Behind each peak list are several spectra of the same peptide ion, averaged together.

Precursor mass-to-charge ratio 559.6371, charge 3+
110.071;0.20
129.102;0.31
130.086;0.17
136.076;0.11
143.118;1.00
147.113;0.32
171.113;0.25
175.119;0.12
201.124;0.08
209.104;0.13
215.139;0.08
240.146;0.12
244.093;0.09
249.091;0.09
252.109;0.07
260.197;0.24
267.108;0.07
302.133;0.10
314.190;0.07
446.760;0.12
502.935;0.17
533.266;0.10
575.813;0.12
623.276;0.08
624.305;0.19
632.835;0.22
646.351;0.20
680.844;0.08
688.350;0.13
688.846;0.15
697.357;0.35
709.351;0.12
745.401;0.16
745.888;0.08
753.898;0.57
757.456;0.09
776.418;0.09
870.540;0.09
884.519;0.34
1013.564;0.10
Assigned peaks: 143.118 is a2, 753.898 is y12²⁺, 697.357 is y11²⁺, 884.519 is y7, 147.113 is y1, 129.102 is y1-H2O, 171.113 is b2, 260.197 is y2, 632.835 is y10²⁺, 110.071 is imm(H), 502.935 is y12³⁺, 130.086 is y1-NH3, 688.846 is y11-NH3²⁺, 688.350 is y11-H2O²⁺, 709.351 is b12²⁺, 575.813 is y9²⁺, 1013.564 is y8, 244.093 is EN internal, 252.109 is NH internal, 267.108 is HE internal
Candidate: GIIENHEPLREELK (99%)
Protein: Glutamine--fructose-6-phosphate aminotransferase [isomerizing] (glmS, P17169) | Position in protein: 100-113 | Protein's organism: Escherichia coli | Stretches of unproven order: G1-I2, P8-E12

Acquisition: Derived from Escherichia coli. Fragmentation used: HCD.